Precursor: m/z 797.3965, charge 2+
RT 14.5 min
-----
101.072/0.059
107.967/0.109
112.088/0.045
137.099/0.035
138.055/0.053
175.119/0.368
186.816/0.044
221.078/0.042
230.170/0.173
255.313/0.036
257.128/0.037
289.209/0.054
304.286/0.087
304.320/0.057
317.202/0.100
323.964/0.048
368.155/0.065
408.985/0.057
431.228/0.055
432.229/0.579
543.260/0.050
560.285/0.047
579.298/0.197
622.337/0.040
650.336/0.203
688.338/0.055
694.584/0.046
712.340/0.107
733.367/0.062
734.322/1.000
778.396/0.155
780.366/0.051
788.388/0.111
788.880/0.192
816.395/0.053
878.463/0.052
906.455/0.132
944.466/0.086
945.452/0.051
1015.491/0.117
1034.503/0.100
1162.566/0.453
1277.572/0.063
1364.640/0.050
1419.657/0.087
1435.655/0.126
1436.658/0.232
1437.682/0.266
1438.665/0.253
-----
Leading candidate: [+229.1629]-SDFAQQQQQER 99%
Mods: a TMT 6/10/11-plex tag on the N-terminus
Chemical formula: C63[13C]4H105N20[15N]O24
Mass error: +2.4 ppm
Cleavages seen: 9 of 10
Precursor neutral mass: 1592.778 Da
Assignments: 432.23 -> b2 | 1162.57 -> b8 | 175.12 -> y1 | 650.34 -> b4 | 579.30 -> b3 | 788.88 -> parent-NH3^2 | 230.17 -> intact tag | 778.40 -> b5 | 906.46 -> b6 | 1015.49 -> y8 | 788.39 -> parent-H2O^2 | 317.20 -> b1 | 1034.50 -> b7 | 1419.66 -> b10 | 944.47 -> y7 | 1277.57 -> y10 | 101.07 -> imm(Q) | 688.34 -> y5 | 289.21 -> a1 | 816.40 -> y6 | 878.46 -> a6 | 543.26 -> y4-NH3 | 560.29 -> y4 | 112.09 -> imm(R-NH3) | 622.34 -> a4

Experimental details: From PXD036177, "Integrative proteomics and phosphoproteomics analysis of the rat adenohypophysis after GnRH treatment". Organism(s): Rattus norvegicus. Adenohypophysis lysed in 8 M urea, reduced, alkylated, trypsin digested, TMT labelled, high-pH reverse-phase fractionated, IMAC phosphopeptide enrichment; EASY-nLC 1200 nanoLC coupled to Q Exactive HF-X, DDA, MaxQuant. The sample: material: adenohypophysis; multiplexed conditions: negative control and GnRH (gonadorelin) treated. Protease used: trypsin. Dissociation method: HCD.